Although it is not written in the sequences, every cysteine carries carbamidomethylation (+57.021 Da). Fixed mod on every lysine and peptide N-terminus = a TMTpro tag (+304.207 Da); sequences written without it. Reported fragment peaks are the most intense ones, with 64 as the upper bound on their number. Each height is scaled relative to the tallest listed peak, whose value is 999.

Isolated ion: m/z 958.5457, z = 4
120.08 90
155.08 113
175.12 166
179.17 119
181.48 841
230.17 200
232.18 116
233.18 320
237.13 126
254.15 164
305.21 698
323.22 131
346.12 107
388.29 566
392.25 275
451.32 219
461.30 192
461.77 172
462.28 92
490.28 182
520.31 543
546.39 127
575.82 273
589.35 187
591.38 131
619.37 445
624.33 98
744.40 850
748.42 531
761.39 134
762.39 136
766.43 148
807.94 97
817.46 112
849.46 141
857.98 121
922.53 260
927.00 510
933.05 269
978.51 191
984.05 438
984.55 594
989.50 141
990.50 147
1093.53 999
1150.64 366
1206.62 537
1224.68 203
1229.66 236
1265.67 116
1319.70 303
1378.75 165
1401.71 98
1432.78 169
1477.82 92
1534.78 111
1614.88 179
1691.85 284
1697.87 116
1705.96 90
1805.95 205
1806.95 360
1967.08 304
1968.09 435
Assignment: SQVETEDLILKPGVVHVIDIDRGEEK
Match probability: 99%
PTMs: only the fixed ones
Elemental formula: C151[13C]21H287N37[15N]6O53
Precursor mass error: -1.9 ppm
Share of listed intensity explained: 60%
Bond coverage: 19 of 25
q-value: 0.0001
Protein match: Aquaporin-4 (Aqp4, P55088)
Organism: Mus musculus
Measured neutral mass: 3830.154 Da
Order not fixed by the main ion series: P12-V15, I20-D21, G23-E25
Fragment annotation:
b7	1093.53
tag ion	305.21
y15 2+ M+1	984.55
b2	520.31
b8	1206.62
b4	748.42
b3	619.37
y15 2+	984.05
y15 M+1	1968.09
y7	1150.64
y15	1967.08
b9	1319.70
b1	392.25
y7 2+	575.82
b11 2+	933.05
y5	922.53
y1	451.32
b6	978.51
int. PGVVHV	589.35
int. PGVVH	490.28
y11	1614.88
y5 2+	461.77
b10	1432.78
y9	1378.75
int. PGV	254.15
y4	766.43
b5	849.46
a3	591.38
int. LK	546.39
int. VH	237.13
y8	1265.67
int. PG	155.08
int. TED	346.12
y8-H2O 2+	624.33
y11 2+	807.94
y10	1477.82

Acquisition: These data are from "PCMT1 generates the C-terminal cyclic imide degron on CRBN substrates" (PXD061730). Species listed for the study: Homo sapiens and Mus musculus. Digest: trypsin. Setup: Orbitrap Eclipse, HCD.